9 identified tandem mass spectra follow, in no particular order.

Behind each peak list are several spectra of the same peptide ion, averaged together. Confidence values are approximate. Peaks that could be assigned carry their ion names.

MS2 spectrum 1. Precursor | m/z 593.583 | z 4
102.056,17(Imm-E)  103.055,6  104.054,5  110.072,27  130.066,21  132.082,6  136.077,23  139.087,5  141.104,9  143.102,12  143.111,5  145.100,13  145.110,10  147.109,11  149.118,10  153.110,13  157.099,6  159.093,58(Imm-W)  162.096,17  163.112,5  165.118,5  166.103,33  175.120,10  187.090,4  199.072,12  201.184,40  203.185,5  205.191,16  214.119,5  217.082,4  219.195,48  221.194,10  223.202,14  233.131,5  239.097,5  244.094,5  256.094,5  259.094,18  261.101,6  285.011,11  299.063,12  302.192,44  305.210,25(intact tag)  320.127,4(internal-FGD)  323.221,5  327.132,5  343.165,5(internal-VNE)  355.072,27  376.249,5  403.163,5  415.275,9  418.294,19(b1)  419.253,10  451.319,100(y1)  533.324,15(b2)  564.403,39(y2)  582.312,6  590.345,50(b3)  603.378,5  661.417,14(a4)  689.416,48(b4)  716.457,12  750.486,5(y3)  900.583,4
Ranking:
1. (itraq8)-IDGVFGDTAVVNEWLK(itraq8) | fairly high, 90%
Protein match: ABC transporter arginine-binding protein 1 (artJ, P30860); Species: Escherichia coli

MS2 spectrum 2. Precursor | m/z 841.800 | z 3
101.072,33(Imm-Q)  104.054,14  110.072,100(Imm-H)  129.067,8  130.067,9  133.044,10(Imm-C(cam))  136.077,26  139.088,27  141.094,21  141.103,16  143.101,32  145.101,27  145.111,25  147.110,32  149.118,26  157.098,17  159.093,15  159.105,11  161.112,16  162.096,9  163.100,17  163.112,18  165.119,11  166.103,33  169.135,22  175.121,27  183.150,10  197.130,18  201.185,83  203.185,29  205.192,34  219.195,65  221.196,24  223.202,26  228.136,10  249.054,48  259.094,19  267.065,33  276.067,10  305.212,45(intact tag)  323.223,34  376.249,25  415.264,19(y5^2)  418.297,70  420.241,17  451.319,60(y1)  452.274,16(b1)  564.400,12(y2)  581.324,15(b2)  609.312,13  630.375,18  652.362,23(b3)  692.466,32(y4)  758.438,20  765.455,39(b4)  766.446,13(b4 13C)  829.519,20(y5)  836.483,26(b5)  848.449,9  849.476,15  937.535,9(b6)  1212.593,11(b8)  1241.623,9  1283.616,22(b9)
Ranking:
1. (itraq8)-FEALATC(cam)DALVQAHGALK(itraq8) | high, 99%
Protein match: Fumarate hydratase class II (fumC, P05042); Species: Escherichia coli

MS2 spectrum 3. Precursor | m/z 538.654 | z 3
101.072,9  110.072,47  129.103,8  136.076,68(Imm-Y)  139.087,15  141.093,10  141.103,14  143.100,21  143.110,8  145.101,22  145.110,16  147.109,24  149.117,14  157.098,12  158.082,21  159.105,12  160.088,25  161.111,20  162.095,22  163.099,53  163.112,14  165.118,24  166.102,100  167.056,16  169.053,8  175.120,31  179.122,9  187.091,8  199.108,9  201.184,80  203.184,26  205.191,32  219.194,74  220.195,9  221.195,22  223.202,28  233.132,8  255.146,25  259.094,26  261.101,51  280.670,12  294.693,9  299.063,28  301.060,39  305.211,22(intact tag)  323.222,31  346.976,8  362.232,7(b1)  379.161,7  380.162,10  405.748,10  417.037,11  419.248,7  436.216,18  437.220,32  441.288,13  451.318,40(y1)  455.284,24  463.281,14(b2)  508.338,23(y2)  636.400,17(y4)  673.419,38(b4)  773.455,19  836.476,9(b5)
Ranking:
1. (itraq8)-GTPIYAAGAGK(itraq8) | fairly high, 90%
Protein match: Uncharacterized lipoprotein YgeR (ygeR, Q46798); Species: Escherichia coli

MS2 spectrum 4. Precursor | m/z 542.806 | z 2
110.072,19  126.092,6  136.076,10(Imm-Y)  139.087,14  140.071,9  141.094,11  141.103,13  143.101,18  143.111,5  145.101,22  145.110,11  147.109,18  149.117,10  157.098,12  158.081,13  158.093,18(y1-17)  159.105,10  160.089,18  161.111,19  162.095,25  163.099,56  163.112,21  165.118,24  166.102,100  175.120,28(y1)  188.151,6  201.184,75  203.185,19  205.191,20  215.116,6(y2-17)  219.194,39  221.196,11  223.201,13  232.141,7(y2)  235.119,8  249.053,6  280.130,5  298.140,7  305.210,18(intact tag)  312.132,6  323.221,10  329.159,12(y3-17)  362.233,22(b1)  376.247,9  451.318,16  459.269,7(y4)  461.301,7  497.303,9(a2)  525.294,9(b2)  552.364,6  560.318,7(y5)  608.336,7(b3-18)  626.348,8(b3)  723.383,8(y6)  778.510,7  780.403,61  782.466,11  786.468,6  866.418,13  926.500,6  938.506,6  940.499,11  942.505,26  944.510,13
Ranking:
1. (itraq8)-GYTLNGR | fairly high, 90%
Protein match: Protein GrpE (grpE, P09372); Species: Escherichia coli

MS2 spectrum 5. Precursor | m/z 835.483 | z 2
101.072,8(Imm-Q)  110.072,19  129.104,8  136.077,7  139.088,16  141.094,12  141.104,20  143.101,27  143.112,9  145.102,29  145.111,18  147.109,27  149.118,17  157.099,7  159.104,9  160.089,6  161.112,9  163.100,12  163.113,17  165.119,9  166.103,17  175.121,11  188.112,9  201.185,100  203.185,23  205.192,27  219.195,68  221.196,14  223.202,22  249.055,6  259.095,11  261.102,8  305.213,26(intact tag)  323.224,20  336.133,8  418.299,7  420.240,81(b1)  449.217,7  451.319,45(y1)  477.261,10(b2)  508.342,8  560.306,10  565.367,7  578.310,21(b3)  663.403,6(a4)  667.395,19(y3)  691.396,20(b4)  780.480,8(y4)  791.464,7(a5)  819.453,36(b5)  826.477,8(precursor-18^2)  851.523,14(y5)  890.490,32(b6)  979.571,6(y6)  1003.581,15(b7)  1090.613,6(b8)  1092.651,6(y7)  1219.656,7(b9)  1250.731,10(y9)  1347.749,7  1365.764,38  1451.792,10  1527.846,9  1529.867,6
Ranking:
1. (itraq8)-DGTLQALSEK(itraq8) | high, 99%
Protein match: L-cystine-binding protein TcyJ (tcyJ, P0AEM9); Species: Escherichia coli

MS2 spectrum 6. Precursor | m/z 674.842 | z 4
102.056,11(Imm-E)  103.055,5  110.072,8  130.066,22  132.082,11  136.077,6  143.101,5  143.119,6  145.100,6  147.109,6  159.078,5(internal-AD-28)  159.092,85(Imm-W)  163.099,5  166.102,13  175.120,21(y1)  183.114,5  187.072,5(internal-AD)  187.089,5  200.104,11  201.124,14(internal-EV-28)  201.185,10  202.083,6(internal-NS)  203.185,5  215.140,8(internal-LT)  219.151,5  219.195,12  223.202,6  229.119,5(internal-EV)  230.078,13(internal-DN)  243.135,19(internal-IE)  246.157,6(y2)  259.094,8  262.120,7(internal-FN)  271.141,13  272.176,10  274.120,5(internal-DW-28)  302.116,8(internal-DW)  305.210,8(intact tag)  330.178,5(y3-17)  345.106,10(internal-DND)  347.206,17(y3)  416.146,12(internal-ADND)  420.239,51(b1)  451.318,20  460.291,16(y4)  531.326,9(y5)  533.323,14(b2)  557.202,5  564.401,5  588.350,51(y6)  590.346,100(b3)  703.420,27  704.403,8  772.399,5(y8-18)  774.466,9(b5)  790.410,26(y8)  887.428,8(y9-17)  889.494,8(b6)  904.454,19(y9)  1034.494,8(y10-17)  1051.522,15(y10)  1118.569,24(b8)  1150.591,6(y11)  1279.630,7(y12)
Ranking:
1. (itraq8)-DLGIADNDWIEVFNSN(deam)GALTAR | high, 99%
Protein match: Respiratory nitrate reductase 1 alpha chain (narG, P09152); Species: Escherichia coli

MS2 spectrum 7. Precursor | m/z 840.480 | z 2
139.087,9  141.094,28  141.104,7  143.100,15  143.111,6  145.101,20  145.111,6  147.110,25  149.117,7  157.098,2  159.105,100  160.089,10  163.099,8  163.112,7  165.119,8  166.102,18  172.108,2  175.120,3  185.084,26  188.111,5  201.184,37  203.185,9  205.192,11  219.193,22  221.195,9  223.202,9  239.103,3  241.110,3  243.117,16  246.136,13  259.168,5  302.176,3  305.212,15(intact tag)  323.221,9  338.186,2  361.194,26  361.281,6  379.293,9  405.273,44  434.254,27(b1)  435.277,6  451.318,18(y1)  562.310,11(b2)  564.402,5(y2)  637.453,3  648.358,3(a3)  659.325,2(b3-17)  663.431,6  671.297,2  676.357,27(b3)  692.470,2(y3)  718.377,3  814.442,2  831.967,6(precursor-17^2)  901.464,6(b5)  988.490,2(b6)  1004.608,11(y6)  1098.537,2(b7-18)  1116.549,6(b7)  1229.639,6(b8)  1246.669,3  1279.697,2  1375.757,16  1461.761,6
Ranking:
1. (itraq8)-EQNPQSQLK(itraq8) | high, 99%
Protein match: RNA polymerase sigma factor RpoD (rpoD, P00579); Species: Escherichia coli

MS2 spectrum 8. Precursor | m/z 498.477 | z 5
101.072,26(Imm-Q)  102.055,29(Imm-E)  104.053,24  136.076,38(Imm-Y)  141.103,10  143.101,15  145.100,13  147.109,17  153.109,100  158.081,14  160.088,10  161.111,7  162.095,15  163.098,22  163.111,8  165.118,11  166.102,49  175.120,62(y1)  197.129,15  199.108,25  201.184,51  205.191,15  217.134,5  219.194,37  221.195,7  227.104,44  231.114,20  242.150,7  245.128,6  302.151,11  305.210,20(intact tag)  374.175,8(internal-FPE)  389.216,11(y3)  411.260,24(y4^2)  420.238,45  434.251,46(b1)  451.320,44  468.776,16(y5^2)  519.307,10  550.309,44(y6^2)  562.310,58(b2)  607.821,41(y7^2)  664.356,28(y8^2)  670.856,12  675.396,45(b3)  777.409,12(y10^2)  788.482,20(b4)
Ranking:
1. (itraq8)-EQIIFPEIDYDK(itraq8)VDR | high, 99%
Protein match: Large ribosomal subunit protein uL5 (rplE, P62399); Species: Escherichia coli

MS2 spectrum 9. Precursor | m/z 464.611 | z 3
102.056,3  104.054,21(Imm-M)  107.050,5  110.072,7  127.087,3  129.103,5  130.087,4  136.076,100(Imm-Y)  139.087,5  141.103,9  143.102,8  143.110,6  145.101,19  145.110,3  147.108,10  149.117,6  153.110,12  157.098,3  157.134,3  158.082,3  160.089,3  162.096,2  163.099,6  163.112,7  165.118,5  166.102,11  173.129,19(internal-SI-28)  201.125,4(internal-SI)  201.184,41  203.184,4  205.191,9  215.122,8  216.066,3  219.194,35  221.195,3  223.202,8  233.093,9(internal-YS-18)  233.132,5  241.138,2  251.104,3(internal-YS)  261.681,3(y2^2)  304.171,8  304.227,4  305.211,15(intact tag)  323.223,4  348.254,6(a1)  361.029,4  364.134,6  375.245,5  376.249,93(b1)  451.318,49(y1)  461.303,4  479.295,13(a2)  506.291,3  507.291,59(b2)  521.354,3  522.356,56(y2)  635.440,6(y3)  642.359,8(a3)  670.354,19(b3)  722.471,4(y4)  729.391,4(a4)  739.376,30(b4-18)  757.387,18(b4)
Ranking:
1. (itraq8)-AMYSIAK(itraq8) | high, 99%
Protein match: Tryptophanase (tnaA, P0A853); Species: Escherichia coli

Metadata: Sample source (organism): Escherichia coli. Fragmentation: HCD.